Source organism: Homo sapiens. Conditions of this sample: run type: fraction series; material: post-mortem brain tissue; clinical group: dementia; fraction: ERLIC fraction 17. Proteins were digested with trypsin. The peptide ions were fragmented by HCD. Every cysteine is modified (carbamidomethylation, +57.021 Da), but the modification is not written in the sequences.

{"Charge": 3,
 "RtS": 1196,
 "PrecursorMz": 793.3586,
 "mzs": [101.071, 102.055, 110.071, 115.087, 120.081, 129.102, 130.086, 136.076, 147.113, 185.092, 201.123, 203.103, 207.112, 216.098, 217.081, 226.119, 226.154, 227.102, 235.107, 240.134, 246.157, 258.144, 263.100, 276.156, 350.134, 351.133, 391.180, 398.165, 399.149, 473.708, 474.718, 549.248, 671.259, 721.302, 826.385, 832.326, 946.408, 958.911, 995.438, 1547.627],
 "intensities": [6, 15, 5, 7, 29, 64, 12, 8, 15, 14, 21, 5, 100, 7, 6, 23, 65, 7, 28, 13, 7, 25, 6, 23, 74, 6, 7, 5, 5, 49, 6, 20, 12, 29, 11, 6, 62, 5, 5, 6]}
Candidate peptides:
1. SFDLGSPKPGDETTPQGDSADEK (0.90)
Formula: C99H152N26O42
Error: -0.7 ppm
Matched intensity: 84%
Bond coverage: 8 of 22
Source protein: Kalirin (KALRN, O60229)
Species: Homo sapiens
Neutral mass: 2377.054 Da
Labelled peaks: 101.07 imm. Q; 102.06 imm. E; 120.08 imm. F; 129.10 y1-H2O; 130.09 y1-NH3; 147.11 y1; 185.09 internal SP; 203.10 internal TT; 207.11 a2; 226.12 internal PQ; 226.15 internal PK; 235.11 b2; 258.14 y2-H2O; 263.10 internal FD; 276.16 y2; 350.13 b3; 391.18 y3; 398.17 internal PQGD; 399.15 internal PGDE; 473.71 y9(2+); 549.25 y5; 721.30 y7; 832.33 y8-NH3; 946.41 y9